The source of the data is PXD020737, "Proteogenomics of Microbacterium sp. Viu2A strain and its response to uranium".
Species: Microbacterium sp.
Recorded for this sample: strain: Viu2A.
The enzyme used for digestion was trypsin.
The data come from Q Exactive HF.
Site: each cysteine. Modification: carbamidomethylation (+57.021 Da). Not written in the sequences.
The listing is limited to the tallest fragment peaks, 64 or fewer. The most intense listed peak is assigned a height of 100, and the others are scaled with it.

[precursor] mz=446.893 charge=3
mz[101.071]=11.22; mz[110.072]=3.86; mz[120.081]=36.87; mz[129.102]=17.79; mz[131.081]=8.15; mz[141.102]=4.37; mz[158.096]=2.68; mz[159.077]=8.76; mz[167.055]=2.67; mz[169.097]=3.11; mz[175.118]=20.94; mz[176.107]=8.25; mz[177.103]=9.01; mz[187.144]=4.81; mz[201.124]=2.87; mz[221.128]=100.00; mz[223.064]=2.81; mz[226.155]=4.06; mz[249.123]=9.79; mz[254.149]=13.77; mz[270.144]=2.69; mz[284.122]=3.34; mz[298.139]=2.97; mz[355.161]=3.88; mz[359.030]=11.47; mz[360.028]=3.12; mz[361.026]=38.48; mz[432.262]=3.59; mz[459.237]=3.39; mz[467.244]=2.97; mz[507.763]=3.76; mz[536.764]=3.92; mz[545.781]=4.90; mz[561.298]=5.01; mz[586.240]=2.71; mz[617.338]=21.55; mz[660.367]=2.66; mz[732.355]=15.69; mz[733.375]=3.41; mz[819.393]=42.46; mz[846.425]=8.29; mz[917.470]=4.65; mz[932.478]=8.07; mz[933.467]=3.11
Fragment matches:
| m/z | ion |
|---|---|
| 175.118 | y1 +R |
| 617.338 | y5 |
| 732.355 | y6 +D |
| 819.393 | y7 +S |
| 932.478 | y8 +L |
| 545.781 | y10++ +GT |
| 249.123 | b2 +TF |
| 536.764 | y10-H2O++ |
| 221.128 | a2 |
| 131.081 | internal-GT-CO |
| 159.077 | internal-GT |
| 201.124 | internal-LS |
| 101.071 | Q immonium |
| 120.081 | F immonium |
Interpretation: TFGTLSDGEQKR (confidence 0.99)
Modified residues: none | Theoretical neutral mass: 1337.6575 Da | Bond coverage: 6 of 11 | Order not fixed by the main ion series: T1-F2, G3-T4, G8-K11